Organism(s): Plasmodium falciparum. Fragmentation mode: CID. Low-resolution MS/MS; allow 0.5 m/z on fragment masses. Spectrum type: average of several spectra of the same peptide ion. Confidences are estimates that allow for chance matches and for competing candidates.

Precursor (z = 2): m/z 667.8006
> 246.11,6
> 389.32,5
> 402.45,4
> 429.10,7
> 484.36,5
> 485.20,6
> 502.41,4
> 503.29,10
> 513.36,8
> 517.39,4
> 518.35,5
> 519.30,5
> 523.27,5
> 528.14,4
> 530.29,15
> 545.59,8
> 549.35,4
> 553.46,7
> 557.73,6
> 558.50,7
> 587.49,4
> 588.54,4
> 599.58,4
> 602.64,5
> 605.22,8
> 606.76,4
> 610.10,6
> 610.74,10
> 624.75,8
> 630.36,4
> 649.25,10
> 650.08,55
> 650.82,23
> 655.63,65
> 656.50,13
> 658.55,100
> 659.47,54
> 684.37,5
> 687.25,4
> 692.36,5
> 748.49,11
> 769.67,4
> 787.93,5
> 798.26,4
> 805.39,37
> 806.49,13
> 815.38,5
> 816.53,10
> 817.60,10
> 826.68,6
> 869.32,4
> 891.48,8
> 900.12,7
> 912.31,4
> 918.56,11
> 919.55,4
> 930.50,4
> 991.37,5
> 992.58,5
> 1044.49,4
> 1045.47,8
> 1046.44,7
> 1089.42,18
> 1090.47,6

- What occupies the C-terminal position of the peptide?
  It is lysine (K).

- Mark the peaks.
  m/z 246.11: b2
m/z 389.32: y3
m/z 485.20: y4-H2O
m/z 503.29: y4
m/z 513.36: b5-NH3
m/z 530.29: b5
m/z 545.59: y10++
m/z 610.74: y11++
m/z 658.55: parent-H2O++
m/z 684.37: b7-NH3
m/z 748.49: y6
m/z 805.39: y7
m/z 806.49: y7 iso1
m/z 815.38: b8-NH3
m/z 918.56: y8
m/z 919.55: y8 iso1
m/z 1089.42: y10
m/z 1090.47: y10 iso1

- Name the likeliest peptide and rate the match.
  NMGNLGNMNNQK
Confidence in the match: 0.99